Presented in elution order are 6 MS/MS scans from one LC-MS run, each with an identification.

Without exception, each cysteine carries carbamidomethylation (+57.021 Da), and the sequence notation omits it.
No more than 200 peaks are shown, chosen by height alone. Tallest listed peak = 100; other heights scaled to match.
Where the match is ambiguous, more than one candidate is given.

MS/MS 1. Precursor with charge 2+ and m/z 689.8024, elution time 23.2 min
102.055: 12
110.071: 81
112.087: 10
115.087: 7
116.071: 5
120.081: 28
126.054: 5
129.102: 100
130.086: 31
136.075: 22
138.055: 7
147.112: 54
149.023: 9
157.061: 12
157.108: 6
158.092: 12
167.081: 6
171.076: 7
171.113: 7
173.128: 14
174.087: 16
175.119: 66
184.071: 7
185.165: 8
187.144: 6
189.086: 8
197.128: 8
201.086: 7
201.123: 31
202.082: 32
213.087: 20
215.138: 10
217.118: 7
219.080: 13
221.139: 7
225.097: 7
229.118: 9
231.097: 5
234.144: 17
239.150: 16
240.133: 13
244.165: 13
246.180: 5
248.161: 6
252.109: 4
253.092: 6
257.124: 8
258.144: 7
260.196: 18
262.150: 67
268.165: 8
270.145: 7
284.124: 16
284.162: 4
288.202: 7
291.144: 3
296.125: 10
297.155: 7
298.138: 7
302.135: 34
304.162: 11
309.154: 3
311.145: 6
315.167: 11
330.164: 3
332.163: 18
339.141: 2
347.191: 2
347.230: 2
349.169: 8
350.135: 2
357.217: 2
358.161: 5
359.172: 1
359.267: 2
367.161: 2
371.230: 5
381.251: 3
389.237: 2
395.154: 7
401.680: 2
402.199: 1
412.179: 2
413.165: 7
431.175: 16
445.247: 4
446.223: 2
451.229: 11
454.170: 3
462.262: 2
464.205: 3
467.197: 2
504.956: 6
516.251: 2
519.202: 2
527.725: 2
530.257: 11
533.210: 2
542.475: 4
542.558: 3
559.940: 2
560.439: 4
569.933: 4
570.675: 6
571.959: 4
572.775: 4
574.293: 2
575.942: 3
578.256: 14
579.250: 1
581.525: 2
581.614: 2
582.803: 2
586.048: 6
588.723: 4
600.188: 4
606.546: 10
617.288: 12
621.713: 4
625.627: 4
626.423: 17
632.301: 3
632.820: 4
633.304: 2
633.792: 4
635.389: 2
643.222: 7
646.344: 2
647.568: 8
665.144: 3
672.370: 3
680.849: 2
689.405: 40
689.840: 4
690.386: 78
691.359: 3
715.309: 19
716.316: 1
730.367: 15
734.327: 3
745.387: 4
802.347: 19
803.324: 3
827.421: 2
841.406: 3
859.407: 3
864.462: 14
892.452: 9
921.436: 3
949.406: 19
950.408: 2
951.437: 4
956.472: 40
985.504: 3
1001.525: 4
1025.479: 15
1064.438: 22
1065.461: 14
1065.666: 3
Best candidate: NSIDFSHNSDSR [0.99]
Share of listed intensity explained: 28%; Backbone bonds with an ion: 9 of 11; Taxon: Schistosoma mansoni; Residues whose order the peaks leave open: N1-S2, S9-D10
Marked peaks:
110.071	immonium H
112.087	immonium R-NH3
120.081	immonium F
157.108	y1-H2O
158.092	y1-NH3
174.087	a2
175.119	y1
184.071	b2-H2O
202.082	b2
262.150	y2
297.155	b3-H2O
298.138	b3-NH3
315.167	b3
339.141	SHN internal
350.135	DFS internal
358.161	y6++
359.172	y3-H2O
401.680	y7++
412.179	b4-H2O
413.165	b4-NH3
454.170	HNSD internal
464.205	y4
578.256	y5
715.309	y6
716.316	y6 isotope
802.347	y7
949.406	y8
950.408	y8 isotope
1064.438	y9

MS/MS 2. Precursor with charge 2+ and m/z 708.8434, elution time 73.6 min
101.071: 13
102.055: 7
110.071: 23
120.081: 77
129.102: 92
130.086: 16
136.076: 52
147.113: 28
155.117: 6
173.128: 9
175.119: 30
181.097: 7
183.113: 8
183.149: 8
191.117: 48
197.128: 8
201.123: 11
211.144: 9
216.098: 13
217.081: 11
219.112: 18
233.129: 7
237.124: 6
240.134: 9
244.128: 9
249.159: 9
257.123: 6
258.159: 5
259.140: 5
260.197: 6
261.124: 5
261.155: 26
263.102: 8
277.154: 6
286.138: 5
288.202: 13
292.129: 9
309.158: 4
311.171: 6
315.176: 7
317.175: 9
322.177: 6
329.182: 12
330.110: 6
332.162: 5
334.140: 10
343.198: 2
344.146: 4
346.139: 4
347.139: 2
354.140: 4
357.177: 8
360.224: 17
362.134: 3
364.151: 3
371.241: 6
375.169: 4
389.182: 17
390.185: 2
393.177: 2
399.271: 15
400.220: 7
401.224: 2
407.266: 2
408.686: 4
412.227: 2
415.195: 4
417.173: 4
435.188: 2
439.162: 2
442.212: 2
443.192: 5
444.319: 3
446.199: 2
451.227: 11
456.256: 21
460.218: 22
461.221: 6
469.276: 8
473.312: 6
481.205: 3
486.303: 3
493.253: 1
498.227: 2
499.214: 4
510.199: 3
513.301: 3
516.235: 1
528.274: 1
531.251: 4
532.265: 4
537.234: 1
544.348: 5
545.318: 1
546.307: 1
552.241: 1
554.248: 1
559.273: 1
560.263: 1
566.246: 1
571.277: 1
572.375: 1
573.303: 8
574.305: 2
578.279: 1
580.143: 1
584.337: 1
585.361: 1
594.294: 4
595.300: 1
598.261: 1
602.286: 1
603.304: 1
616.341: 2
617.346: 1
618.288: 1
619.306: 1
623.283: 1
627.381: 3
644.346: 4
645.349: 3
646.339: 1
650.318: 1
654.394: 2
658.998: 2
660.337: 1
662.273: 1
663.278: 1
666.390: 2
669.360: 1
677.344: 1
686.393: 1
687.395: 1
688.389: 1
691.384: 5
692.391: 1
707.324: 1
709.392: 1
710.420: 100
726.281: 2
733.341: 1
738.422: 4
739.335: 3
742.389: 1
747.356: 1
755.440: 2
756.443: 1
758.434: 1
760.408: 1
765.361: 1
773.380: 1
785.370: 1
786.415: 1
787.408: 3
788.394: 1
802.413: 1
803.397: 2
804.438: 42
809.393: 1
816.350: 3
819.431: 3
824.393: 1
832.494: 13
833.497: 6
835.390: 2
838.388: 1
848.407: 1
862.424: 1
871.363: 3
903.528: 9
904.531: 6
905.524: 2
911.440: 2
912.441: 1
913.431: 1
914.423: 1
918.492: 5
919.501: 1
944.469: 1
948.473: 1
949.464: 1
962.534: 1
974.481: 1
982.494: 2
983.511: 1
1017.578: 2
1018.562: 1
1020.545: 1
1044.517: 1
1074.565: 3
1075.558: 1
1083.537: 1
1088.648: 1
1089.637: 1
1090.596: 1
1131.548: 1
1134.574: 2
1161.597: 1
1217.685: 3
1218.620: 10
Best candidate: AFDTYQM(ox)AIVNK [0.99]
Share of listed intensity explained: 37%; Backbone bonds with an ion: 10 of 11; Taxon: Schistosoma mansoni; Residues whose order the peaks leave open: A1-F2
Marked peaks:
101.071	immonium Q
120.081	immonium F
129.102	y1-H2O
130.086	y1-NH3
136.076	immonium Y
147.113	y1
191.117	a2
219.112	b2
244.128	y2-NH3
261.155	y2
332.162	M(ox)AI internal
334.140	b3
343.198	y3-NH3
346.139	FDT-H2O internal
347.139	QM(ox)A internal
360.224	y3
364.151	FDT internal
375.169	TYQ-H2O internal
393.177	TYQ internal
417.173	b4-H2O
435.188	b4
439.162	YQM(ox) internal
473.312	y4
510.199	YQM(ox)A internal
544.348	y5
598.261	b5
627.381	y6-CH4SO
691.384	y6
692.391	y6 isotope
755.440	y7-CH4SO
756.443	y7-CH4SO isotope
802.413	y7-NH3
819.431	y7
982.494	y8
1083.537	y9
1134.574	y10-CH4SO
Looks chimeric with: AKEAIAPYQAILK (2+), giving y2 260.197, b3 329.182, b4 400.220, y4 444.319, b5 513.301, y5 572.375, b6 584.337, y7 832.494, y8 903.528

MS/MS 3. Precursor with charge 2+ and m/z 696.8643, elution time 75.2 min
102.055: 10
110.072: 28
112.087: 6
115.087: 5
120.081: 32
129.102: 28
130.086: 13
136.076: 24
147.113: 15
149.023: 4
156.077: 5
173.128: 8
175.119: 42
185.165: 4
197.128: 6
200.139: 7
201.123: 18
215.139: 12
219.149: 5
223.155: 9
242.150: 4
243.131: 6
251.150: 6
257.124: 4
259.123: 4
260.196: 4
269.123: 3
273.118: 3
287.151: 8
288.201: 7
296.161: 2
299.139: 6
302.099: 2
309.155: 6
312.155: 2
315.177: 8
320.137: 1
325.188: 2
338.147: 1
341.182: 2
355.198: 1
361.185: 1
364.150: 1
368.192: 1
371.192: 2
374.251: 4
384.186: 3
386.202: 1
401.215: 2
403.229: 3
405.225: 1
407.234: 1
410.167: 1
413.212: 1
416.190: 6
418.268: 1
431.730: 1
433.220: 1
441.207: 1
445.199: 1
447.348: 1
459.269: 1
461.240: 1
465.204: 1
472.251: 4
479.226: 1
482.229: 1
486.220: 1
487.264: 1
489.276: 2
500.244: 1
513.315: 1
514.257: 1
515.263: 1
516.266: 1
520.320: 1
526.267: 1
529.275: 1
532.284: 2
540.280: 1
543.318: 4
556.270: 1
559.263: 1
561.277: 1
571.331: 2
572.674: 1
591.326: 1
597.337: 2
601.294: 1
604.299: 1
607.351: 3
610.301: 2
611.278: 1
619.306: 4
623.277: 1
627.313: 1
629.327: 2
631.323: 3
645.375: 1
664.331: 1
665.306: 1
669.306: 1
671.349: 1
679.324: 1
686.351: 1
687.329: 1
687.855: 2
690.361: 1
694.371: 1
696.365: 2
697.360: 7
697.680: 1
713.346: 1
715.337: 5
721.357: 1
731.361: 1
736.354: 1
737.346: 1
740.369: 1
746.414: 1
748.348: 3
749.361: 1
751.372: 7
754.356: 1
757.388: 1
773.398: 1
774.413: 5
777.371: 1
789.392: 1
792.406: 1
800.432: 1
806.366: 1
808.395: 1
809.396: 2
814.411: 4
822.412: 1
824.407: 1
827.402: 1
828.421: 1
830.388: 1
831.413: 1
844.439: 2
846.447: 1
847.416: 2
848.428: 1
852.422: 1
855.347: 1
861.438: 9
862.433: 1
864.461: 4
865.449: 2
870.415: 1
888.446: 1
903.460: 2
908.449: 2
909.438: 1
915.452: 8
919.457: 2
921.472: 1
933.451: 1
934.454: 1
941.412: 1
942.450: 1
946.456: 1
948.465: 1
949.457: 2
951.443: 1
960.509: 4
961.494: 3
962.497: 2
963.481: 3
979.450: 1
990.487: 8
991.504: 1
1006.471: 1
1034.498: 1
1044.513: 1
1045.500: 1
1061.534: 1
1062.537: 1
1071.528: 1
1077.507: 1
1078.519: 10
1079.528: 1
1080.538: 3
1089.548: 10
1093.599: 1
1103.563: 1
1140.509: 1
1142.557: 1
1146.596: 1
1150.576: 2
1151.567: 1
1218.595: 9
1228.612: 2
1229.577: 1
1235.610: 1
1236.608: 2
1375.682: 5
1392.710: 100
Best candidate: FREVLESELDR [0.90]
Share of listed intensity explained: 38%; Backbone bonds with an ion: 9 of 10; Taxon: Schistosoma mansoni; Residues whose order the peaks leave open: F1-R2
Marked peaks:
102.055	immonium E
112.087	immonium R-NH3
120.081	immonium F
175.119	y1
273.118	y2-NH3
287.151	b2-NH3
386.202	y3-NH3
403.229	y3
405.225	a3
416.190	b3-NH3
433.220	b3
514.257	y4-H2O
515.263	b4-NH3
516.266	b4-NH3 isotope
532.284	b4
601.294	y5-H2O
619.306	y5
645.375	b5
687.855	precursor-H2O++
746.414	a6
748.348	y6
757.388	b6-NH3
774.413	b6
861.438	b7
960.509	y8
962.497	a8
990.487	b8
1071.528	y9-H2O
1089.548	y9
1103.563	b9
1218.595	b10
1228.612	y10-NH3
1392.710	precursor

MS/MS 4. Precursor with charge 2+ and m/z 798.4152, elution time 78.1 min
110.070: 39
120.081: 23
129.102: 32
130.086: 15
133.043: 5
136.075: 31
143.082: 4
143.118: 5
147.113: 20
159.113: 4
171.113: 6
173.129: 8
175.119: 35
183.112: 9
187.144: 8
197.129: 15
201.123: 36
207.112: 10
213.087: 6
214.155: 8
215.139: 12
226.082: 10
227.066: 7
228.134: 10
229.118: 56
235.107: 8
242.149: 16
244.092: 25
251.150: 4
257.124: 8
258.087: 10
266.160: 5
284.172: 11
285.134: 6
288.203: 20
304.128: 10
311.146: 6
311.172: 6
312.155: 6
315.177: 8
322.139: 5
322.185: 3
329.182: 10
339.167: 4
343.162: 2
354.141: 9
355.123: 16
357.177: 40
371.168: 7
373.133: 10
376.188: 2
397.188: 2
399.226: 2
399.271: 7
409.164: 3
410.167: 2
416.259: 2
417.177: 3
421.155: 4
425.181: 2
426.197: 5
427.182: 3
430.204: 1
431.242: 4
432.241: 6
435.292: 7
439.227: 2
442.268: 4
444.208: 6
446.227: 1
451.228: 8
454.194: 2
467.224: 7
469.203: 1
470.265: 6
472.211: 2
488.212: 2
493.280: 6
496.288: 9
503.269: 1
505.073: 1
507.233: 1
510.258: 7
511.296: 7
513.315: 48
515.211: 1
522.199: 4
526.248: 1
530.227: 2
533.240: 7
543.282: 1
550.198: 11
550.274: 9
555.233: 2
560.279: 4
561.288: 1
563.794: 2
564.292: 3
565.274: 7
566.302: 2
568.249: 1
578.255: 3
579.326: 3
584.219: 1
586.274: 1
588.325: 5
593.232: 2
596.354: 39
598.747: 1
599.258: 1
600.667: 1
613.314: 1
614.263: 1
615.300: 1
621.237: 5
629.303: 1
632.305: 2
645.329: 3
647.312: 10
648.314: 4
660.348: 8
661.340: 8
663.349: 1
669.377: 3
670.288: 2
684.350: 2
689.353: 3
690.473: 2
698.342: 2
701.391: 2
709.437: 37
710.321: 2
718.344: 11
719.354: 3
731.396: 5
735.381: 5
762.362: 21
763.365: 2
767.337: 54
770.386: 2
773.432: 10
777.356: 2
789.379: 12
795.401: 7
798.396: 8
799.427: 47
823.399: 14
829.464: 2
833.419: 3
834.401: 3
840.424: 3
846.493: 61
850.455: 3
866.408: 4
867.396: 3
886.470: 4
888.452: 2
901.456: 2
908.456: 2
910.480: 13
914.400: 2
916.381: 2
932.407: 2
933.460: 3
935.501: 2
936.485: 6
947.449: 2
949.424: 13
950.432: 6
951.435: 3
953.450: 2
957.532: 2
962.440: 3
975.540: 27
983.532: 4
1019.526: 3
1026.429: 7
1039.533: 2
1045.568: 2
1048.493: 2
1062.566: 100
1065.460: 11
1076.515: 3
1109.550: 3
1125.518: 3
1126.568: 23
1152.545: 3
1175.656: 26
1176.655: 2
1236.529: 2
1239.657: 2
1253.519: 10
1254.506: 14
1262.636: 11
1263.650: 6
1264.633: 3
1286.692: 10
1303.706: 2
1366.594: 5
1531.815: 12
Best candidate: LDQISEHLM(ox)PQLR [0.99]
Share of listed intensity explained: 42%; Backbone bonds with an ion: 11 of 12; Taxon: Schistosoma mansoni; Residues whose order the peaks leave open: L1-D2
Marked peaks:
110.070	immonium H
175.119	y1
201.123	a2
229.118	b2
288.203	y2
329.182	a3
339.167	b3-H2O
354.141	SEH internal
357.177	b3
416.259	y3
442.268	a4
444.208	DQIS internal
467.224	ISEH internal
470.265	b4
496.288	y4-NH3
513.315	y4
563.794	y9++
596.354	y5-CH4SO
660.348	y5
684.350	y11++
709.437	y6-CH4SO
773.432	y6
795.401	a7
823.399	b7
846.493	y7-CH4SO
910.480	y7
936.485	b8
975.540	y8-CH4SO
1039.533	y8
1062.566	y9-CH4SO
1109.550	y9-NH3
1126.568	y9
1175.656	y10-CH4SO
1176.655	y10-CH4SO isotope
1239.657	y10
1303.706	y11-CH4SO
Looks chimeric with: VEIGMDCAASEFHK (2+), giving y1 147.113, y2 284.172, b4 399.226, y3 431.242, y4 560.279, y5 647.312, y8 949.424

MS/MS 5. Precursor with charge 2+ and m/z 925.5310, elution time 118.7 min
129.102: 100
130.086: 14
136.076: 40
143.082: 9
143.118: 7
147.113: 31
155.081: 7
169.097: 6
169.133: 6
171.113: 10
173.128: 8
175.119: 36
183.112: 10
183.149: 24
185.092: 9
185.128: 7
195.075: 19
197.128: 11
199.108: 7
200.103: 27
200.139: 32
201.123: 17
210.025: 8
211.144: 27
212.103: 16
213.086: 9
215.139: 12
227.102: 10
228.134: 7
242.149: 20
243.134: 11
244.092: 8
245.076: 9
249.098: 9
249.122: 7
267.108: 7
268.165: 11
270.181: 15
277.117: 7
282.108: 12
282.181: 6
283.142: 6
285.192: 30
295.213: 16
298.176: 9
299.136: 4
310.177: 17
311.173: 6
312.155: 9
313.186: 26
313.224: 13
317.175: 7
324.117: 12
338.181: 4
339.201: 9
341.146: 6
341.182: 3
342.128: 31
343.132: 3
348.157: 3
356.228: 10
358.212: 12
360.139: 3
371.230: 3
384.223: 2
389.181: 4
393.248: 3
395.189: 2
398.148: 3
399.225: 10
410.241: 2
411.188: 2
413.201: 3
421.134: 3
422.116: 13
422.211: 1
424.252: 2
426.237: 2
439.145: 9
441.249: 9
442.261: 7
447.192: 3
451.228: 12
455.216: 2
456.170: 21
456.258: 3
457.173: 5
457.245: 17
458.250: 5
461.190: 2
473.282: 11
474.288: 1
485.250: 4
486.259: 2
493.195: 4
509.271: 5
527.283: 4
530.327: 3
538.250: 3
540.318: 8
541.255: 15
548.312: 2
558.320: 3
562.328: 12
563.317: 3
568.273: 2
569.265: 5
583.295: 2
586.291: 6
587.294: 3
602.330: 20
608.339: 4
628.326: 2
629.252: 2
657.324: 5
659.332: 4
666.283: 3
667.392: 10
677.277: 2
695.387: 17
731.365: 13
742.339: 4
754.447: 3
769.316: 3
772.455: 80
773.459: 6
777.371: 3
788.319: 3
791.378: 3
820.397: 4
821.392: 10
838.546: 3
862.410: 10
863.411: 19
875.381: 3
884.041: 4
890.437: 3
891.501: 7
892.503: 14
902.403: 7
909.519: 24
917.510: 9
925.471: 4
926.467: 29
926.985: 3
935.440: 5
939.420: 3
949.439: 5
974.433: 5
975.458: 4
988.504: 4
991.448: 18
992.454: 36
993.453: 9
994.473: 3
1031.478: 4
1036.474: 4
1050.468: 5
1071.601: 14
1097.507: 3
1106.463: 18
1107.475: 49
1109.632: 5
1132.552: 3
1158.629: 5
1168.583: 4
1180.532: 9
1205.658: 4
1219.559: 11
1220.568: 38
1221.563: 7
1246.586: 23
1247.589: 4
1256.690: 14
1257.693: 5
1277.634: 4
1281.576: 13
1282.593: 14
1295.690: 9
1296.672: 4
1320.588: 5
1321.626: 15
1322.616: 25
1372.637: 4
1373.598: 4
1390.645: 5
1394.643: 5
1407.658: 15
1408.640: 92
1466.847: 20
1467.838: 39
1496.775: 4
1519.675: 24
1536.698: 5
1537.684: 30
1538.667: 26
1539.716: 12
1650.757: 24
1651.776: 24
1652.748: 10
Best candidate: AAGLAPLFTVHPISQTVK [0.99]
Share of listed intensity explained: 20%; Backbone bonds with an ion: 10 of 17; Residues whose order the peaks leave open: P6-L7, T9-V10, P12-I13, S14-V17
Marked peaks:
129.102	y1-H2O
130.086	y1-NH3
143.082	b2
147.113	y1
200.103	b3
285.192	a4
313.186	b4
356.228	a5
384.223	b5
562.328	y5
754.447	y7-H2O
772.455	y7
773.459	y7 isotope
891.501	y8-H2O
892.503	y8-NH3
909.519	y8
1109.632	y10
1256.690	y11
1257.693	y11 isotope
1466.847	y13
Looks chimeric with: AKLESTLDEMEENLAR (2+), giving y1 175.119, b2 200.139, b3 313.224, y4 473.282, y5 602.330, y6 731.365, y7 862.410, y8 991.448, y10 1219.559, b11 1247.589

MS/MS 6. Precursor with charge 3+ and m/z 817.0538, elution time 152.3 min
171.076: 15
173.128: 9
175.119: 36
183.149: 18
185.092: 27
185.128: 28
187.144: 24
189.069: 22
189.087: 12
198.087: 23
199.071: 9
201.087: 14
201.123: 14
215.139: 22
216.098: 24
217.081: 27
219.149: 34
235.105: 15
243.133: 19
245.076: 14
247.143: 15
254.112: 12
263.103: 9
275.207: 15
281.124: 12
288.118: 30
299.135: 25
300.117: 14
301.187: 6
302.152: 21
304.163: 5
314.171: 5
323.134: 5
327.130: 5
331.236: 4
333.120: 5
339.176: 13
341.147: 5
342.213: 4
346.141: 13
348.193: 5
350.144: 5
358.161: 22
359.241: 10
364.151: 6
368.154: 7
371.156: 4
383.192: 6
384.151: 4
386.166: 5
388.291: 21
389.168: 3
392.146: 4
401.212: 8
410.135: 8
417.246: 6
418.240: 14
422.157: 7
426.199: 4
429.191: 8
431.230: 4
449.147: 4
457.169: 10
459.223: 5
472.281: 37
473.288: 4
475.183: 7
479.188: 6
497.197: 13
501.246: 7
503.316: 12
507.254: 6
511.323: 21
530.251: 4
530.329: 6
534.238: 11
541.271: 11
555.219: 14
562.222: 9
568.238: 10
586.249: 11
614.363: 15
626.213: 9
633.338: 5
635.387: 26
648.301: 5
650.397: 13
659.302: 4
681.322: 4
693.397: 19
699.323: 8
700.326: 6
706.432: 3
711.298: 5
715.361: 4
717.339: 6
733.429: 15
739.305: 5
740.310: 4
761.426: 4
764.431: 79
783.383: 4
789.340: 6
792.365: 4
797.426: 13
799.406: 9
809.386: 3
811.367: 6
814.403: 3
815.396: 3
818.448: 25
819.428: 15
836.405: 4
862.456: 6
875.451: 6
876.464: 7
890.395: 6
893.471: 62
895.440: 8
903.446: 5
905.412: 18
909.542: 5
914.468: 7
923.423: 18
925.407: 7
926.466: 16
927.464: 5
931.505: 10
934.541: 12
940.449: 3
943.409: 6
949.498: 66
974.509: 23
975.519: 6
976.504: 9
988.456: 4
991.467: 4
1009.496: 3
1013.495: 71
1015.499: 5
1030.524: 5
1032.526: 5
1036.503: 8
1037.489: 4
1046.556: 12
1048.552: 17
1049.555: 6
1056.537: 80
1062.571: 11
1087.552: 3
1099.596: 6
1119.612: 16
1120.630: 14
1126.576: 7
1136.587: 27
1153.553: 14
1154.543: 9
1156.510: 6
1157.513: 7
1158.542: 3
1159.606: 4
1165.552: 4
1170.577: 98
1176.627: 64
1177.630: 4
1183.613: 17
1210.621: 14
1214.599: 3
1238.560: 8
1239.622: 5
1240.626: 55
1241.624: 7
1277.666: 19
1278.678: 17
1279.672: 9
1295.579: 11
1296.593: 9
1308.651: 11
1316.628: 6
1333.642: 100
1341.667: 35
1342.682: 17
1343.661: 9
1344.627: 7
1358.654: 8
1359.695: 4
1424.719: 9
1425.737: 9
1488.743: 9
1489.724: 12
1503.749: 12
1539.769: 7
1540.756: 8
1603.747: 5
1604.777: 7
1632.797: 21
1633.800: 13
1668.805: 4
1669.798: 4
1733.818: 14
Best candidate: GGTTSEALEDFTGGISEM(ox)FDLKK [0.99]
Share of listed intensity explained: 25%; Backbone bonds with an ion: 15 of 22; Residues whose order the peaks leave open: G1-T3, T4-L8
Marked peaks:
198.087	b3-H2O
216.098	b3
275.207	y2
299.135	b4-H2O
386.166	b5-H2O
388.291	y3
503.316	y4
507.254	y8++
586.249	b7-H2O
650.397	y5
699.323	b8-H2O
700.326	b8-H2O isotope
717.339	b8
733.429	y6-CH4SO
797.426	y6
811.367	precursor-NH3+++
926.466	y7
927.464	y7 isotope
943.409	b10-H2O
949.498	y8-CH4SO
1013.495	y8
1119.612	y10-CH4SO
1126.576	y9
1176.627	y11-CH4SO
1177.630	y11-CH4SO isotope
1183.613	y10
1240.626	y11
1241.624	y11 isotope
1277.666	y12-CH4SO
1278.678	y12-CH4SO isotope
1279.672	y12-CH4SO 2nd isotope
1341.667	y12
1342.682	y12 isotope
1488.743	y13
1539.769	y14-CH4SO
1603.747	y14
1668.805	y15-CH4SO
1669.798	y15-CH4SO isotope

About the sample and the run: The biological material was derived from Schistosoma mansoni. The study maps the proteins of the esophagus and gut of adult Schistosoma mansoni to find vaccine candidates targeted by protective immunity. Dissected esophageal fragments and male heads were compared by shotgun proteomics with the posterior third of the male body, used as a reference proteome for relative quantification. Sample details: material: male head; time: adult, 45 days after mouse infection; sex: male. Digestion of the proteins employed trypsin.